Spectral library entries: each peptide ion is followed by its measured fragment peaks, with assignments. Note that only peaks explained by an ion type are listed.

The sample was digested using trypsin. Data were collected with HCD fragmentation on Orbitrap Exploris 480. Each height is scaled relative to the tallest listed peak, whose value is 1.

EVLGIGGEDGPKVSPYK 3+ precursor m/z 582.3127
m/z 102.055, height 0.06, label a1
m/z 129.103, height 0.12, label y1-H2O
m/z 130.087, height 0.07, label y1-NH3
m/z 136.077, height 0.03, label immonium Y
m/z 143.119, height 0.17, label LG-CO internal
m/z 147.114, height 0.14, label y1
m/z 171.114, height 0.08, label LG internal
m/z 201.125, height 0.52, label a2
m/z 211.109, height 0.07, label b2-H2O
m/z 226.157, height 0.03, label PK internal
m/z 229.119, height 0.28, label b2
m/z 244.094, height 0.05, label GGE internal
m/z 310.179, height 0.04, label y2
m/z 324.194, height 0.13, label b3-H2O
m/z 342.206, height 0.03, label b3
m/z 359.119, height 0.04, label GGED internal
m/z 381.216, height 0.12, label b4-H2O
m/z 399.227, height 0.04, label b4
m/z 407.232, height 0.13, label y3
m/z 438.255, height 0.09, label y8^2
m/z 494.264, height 0.13, label y4
m/z 495.772, height 0.06, label y9^2
m/z 560.297, height 0.03, label y10^2
m/z 588.801, height 0.10, label y11^2
m/z 593.332, height 0.03, label y5
m/z 608.309, height 0.05, label y12-H2O^2
m/z 617.313, height 1.00, label y12^2
m/z 673.856, height 0.19, label y13^2
m/z 693.365, height 0.02, label y14-H2O^2
m/z 702.366, height 0.54, label y14^2
m/z 749.903, height 0.02, label y15-H2O^2
m/z 758.908, height 0.23, label y15^2
m/z 818.479, height 0.06, label y7
m/z 875.502, height 0.14, label y8
m/z 990.526, height 0.07, label y9
m/z 1119.573, height 0.03, label y10
m/z 1176.598, height 0.03, label y11
m/z 1233.627, height 0.12, label y12
Confidence in the match: almost certain, 99%

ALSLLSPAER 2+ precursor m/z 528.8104
m/z 102.056, height 0.02, label immonium E
m/z 141.103, height 0.03, label PA-CO internal
m/z 157.134, height 0.61, label a2
m/z 169.099, height 0.02, label PA internal
m/z 173.129, height 0.21, label LS-CO internal
m/z 175.120, height 0.15, label y1
m/z 183.113, height 0.02, label LS-H2O internal
m/z 185.129, height 0.34, label b2
m/z 199.181, height 0.02, label LL-CO internal
m/z 201.090, height 0.02, label AE internal
m/z 201.125, height 0.17, label LS internal
m/z 227.177, height 0.03, label LL internal
m/z 254.152, height 0.22, label b3-H2O
m/z 272.162, height 0.22, label b3
m/z 296.200, height 0.05, label LSL-H2O internal
m/z 298.142, height 0.02, label PAE internal
m/z 314.210, height 0.07, label LSL internal
m/z 357.252, height 0.03, label a4
m/z 367.236, height 0.17, label b4-H2O
m/z 385.245, height 0.08, label b4
m/z 427.745, height 0.02, label y8-H2O^2
m/z 455.228, height 0.06, label y4-NH3
m/z 472.254, height 0.38, label y4
m/z 519.807, height 0.05, label precursor-H2O^2
m/z 541.280, height 0.02, label y5-H2O
m/z 542.264, height 0.02, label y5-NH3
m/z 559.286, height 1.00, label y5
m/z 672.371, height 0.93, label y6
m/z 785.457, height 0.29, label y7
m/z 854.470, height 0.04, label y8-H2O
m/z 872.489, height 0.97, label y8
Confidence in the match: almost certain, 99%

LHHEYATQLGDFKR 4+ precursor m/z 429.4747
m/z 101.071, height 0.29, label immonium Q
m/z 102.055, height 0.19, label immonium E
m/z 110.072, height 0.26, label immonium H
m/z 120.081, height 0.55, label immonium F
m/z 136.076, height 0.46, label immonium Y
m/z 175.120, height 0.41, label y1
m/z 225.646, height 0.54, label y3^2
m/z 251.153, height 0.27, label b2
m/z 303.214, height 0.22, label y2
m/z 311.668, height 0.16, label y5^2
m/z 340.660, height 0.10, label b5^2
m/z 368.214, height 0.11, label y6^2
m/z 376.178, height 0.16, label b6^2
m/z 388.212, height 0.28, label b3
m/z 417.696, height 0.18, label b7-H2O^2
m/z 423.233, height 0.15, label y7-H2O^2
m/z 423.731, height 0.37, label y7-NH3^2
m/z 426.705, height 0.19, label b7^2
m/z 450.284, height 0.37, label y3
m/z 481.723, height 0.15, label b8-H2O^2
m/z 482.759, height 0.20, label y8^2
m/z 490.735, height 0.10, label b8^2
m/z 517.255, height 0.30, label b4
m/z 565.309, height 0.24, label y4
m/z 622.333, height 1.00, label y5
m/z 680.314, height 0.14, label b5
m/z 735.418, height 0.55, label y6
m/z 751.343, height 0.13, label b6
m/z 834.387, height 0.12, label b7-H2O
Confidence in the match: almost certain, 99%

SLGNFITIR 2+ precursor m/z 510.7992
m/z 120.081, height 0.05, label immonium F
m/z 143.119, height 0.01, label LG-CO internal
m/z 171.114, height 0.01, label LG internal
m/z 172.072, height 0.02, label GN internal
m/z 173.129, height 0.87, label a2
m/z 175.120, height 0.06, label y1
m/z 187.145, height 0.02, label IT-CO internal
m/z 201.125, height 0.19, label b2
m/z 215.140, height 0.02, label IT internal
m/z 240.136, height 0.02, label b3-H2O
m/z 258.146, height 0.04, label b3
m/z 271.179, height 0.01, label y2-NH3
m/z 285.158, height 0.01, label LGN internal
m/z 288.204, height 0.03, label y2
m/z 319.141, height 0.04, label GNF internal
m/z 355.162, height 0.01, label b4-NH3
m/z 372.226, height 0.02, label y3-NH3
m/z 389.253, height 0.17, label y3
m/z 502.338, height 0.21, label y4
m/z 519.258, height 0.01, label b5
m/z 649.407, height 0.19, label y5
m/z 763.451, height 0.13, label y6
m/z 803.447, height 0.10, label y7-NH3
m/z 820.472, height 1.00, label y7
Confidence in the match: almost certain, 99%